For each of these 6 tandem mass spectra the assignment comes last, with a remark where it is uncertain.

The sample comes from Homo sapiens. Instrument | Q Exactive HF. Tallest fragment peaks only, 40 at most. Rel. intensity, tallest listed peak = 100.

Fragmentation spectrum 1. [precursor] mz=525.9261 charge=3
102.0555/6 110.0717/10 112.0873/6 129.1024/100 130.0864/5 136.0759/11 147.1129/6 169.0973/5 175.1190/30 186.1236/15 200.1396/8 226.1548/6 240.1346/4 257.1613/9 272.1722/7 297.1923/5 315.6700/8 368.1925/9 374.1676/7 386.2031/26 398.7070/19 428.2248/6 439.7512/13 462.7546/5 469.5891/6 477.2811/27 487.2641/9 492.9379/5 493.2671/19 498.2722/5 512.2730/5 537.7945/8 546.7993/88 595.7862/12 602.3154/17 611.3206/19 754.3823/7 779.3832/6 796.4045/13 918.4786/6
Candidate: AGKEPAKPS[Phospho]PSRDR, 95%
Calculated mass: 1574.7566 Da
Intensity explained: 55%
Peak assignments:
- imm E, 102.06
- imm R-NH3, 112.09
- int. PA, 169.10
- y1, 175.12
- int. GK, 186.12
- int. AK, 200.14
- int. KP, 226.15
- b3-NH3, 240.13
- b3, 257.16
- int. PAK, 297.19
- y5 2+, 315.67
- b4-H2O, 368.19
- b4, 386.20
- y7-H3PO4 2+, 398.71
- y8-H3PO4 2+, 462.75
- precursor-H3PO4 3+, 493.27
- y9-H3PO4 2+, 498.27
- y10-H3PO4 2+, 546.80
- y10 2+, 595.79
- y11-H3PO4 2+, 611.32
- y7-H3PO4, 796.40

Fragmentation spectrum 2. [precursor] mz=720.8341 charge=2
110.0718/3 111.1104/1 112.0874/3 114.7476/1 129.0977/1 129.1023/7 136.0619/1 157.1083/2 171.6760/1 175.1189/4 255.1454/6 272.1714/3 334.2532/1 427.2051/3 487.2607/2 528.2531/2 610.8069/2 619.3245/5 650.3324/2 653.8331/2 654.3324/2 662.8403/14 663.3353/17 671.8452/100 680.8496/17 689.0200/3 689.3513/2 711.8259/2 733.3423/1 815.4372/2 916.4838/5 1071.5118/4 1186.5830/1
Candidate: RSNS[Phospho]TTQVSQPR, 55% / RS[Phospho]NSTTQVSQPR, 45%
Peak assignments for the leading candidate:
- imm R-NH3, 112.09
- y1-H2O, 157.11
- y1, 175.12
- y2-NH3, 255.15
- y2, 272.17
- b4-H3PO4, 427.21
- y4, 487.26
- b5-H3PO4, 528.25
- precursor-H3PO4 2+, 671.85
- precursor-H2O 2+, 711.83
- y7, 815.44
- y8, 916.48
- b10-H3PO4, 1071.51
- y11-H3PO4, 1186.58

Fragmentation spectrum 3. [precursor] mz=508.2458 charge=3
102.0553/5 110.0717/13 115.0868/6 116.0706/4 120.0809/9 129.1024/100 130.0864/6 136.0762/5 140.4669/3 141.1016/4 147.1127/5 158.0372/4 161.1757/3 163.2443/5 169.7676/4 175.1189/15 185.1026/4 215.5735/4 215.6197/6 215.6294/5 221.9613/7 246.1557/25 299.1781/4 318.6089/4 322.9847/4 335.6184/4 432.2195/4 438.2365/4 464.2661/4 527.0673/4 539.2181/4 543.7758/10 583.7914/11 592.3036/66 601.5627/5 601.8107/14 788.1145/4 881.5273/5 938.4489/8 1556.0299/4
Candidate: unknown

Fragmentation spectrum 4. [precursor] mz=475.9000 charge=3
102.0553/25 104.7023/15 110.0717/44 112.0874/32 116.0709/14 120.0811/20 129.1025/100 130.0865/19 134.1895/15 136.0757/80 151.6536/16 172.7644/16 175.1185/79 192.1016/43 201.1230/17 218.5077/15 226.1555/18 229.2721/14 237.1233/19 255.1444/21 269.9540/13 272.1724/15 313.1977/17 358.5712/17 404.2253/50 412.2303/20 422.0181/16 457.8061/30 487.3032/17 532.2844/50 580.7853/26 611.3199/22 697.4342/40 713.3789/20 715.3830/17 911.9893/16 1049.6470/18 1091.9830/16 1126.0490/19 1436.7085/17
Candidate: unknown

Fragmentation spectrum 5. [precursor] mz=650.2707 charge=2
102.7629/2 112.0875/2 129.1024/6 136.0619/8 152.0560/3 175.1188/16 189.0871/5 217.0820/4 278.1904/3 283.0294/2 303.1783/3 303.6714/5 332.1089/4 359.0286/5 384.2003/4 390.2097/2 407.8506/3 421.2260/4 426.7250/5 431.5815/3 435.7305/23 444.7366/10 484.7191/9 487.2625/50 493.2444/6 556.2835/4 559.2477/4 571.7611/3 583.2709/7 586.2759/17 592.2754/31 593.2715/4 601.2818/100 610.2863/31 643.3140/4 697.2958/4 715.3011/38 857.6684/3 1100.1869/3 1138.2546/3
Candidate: SEDARSS[Phospho]PSQR, 98%
Calculated mass: 1298.5252 Da
Intensity explained: 62%
Peak assignments:
- imm R-NH3, 112.09
- y1, 175.12
- a2, 189.09
- b2, 217.08
- y2, 303.18
- b3, 332.11
- y3, 390.21
- y8-H3PO4 2+, 435.73
- y8 2+, 484.72
- y4, 487.26
- y9-H3PO4 2+, 493.24
- y5-H3PO4, 556.28
- b5, 559.25
- precursor-H3PO4 2+, 601.28
- y6-H3PO4, 643.31
- b7-H3PO4, 715.30

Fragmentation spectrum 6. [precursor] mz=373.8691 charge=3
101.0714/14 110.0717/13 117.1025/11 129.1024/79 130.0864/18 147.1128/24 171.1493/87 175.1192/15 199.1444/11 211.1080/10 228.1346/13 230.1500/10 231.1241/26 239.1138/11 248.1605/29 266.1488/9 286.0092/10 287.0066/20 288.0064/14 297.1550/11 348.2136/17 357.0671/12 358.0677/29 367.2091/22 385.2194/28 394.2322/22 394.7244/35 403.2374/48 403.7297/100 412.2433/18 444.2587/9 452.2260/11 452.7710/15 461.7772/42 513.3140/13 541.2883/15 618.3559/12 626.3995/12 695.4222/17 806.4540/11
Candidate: VVQS[Phospho]IKHTK, 99%
Calculated mass: 1118.5849 Da
Intensity explained: 53%
Peak assignments:
- imm Q, 101.07
- imm H, 110.07
- y1-H2O, 129.10
- y1-NH3, 130.09
- y1, 147.11
- a2, 171.15
- b2, 199.14
- int. VQ, 228.13
- y2-H2O, 230.15
- int. HT, 239.11
- y2, 248.16
- y6-H3PO4 2+, 348.21
- y3-H2O, 367.21
- y3, 385.22
- y7-H3PO4 2+, 412.24
- y7-H2O 2+, 452.23
- y8-H3PO4 2+, 461.78
- y4, 513.31
- y5, 626.40
- y6-H3PO4, 695.42